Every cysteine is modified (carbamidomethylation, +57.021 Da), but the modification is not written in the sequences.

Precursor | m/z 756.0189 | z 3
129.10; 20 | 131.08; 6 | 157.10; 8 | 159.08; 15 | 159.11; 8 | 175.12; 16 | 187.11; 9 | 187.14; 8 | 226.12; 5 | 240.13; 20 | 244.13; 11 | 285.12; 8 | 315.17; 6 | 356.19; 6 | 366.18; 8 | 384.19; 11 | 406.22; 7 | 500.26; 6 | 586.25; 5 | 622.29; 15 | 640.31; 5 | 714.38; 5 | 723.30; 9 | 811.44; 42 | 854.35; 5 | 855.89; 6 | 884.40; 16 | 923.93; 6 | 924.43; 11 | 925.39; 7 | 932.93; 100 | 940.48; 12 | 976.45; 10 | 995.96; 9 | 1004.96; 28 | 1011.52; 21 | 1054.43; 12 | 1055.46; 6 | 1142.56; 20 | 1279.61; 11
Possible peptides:
#1 ASVGSPGGSSEAHMAEPTLSTHR: almost certain, 99%
Calculated monoisotopic mass: 2265.0444 Da | Precursor mass error: -4.2 ppm | Intensity explained: 83% | Cleavages seen: 13 of 22 | Protein: Signal-induced proliferation-associated 1-like protein 3 (Sipa1l3, G3X9J0) | Protein's organism: Mus musculus
Fragment assignments: 175.12 (y1 +R), 500.26 (y4 +STH), 811.44 (y7 +PTL), 406.22 (y7^2+), 940.48 (y8 +E), 1011.52 (y9 +A), 1142.56 (y10 +M), 1279.61 (y11 +H), 640.31 (y11^2+), 855.89 (y16^2+), 884.40 (y17^2+ +G), 932.93 (y18^2+ +P), 976.45 (y19^2+ +S), 1004.96 (y20^2+ +G), 159.08 (b2 +AS), 315.17 (b4 +VG), 923.93 (y18-18^2+), 995.96 (y20-18^2+), 240.13 (b3-18), 384.19 (b5-18), 131.08 (a2), 129.10 (internal VG-28), 157.10 (internal VG), 159.11 (internal SV-28), 187.11 (internal SV), 226.12 (internal SVG-18), 244.13 (internal SVG), 924.43 (y18-18^2+ isotope)

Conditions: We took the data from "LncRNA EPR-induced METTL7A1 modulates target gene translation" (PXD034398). Sample: Mus musculus. The proteins had been digested by trypsin. Measurements were performed with Q Exactive as the instrument.